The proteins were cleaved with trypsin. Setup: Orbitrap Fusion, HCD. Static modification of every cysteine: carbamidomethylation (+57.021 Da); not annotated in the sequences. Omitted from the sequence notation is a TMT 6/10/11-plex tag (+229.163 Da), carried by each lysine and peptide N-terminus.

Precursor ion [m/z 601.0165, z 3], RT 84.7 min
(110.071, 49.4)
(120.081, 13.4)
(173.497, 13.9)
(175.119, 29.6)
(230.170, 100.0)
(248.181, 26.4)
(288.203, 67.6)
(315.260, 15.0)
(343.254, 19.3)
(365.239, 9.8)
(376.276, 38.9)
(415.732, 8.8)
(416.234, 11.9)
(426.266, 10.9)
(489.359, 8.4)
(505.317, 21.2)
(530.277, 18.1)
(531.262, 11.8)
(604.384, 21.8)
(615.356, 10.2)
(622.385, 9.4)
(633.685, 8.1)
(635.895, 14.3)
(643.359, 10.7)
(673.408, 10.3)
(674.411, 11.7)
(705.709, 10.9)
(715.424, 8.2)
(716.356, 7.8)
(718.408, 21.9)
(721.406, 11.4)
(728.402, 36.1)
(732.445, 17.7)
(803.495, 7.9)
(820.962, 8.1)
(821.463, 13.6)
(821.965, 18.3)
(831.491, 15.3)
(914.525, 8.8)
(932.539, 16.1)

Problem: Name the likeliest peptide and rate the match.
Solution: GIGFGGLTHQVEK
Confidence: 0.98

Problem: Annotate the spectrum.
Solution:
376.276 → y1
505.317 → y2
604.384 → y3
732.445 → y4
718.408 → b6
831.491 → b7
932.539 → b8
715.424 → y4-NH3
914.525 → b8-H2O
803.495 → a7
110.071 → imm H
120.081 → imm F
230.170 → whole tag

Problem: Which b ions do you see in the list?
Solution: b6, b7 and b8.